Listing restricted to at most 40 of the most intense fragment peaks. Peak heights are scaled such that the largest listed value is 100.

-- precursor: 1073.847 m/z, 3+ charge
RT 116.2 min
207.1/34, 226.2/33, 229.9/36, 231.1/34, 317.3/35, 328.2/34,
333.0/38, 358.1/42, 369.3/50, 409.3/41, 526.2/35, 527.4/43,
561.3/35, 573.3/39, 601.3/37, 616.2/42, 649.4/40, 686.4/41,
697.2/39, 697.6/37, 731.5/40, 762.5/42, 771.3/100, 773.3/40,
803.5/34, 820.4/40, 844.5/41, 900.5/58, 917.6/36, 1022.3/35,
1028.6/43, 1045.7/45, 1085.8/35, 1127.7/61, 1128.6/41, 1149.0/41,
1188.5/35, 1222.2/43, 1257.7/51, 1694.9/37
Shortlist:
- KDPE(+57.02)GLFLQDNIVAEFSVDENGHMSATAK (15%)
- (+57.02)-KDPEGLFLQDNIVAEFSVDENGHMSATAK (10%)
Too few site-determining ions to place the modification firmly.
Observed mass: 3218.519 Da
Labelled peaks (best match): 226.2 b2-H2O; 527.4 b4; 601.3 b10++; 697.6 b6; 844.5 b7; 1045.7 y10; 1085.8 b9; 1188.5 y22++

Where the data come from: Protein cleavage by trypsin. Ion dissociation was performed by HCD. Fragment masses are of low resolution, good to about 0.5 m/z.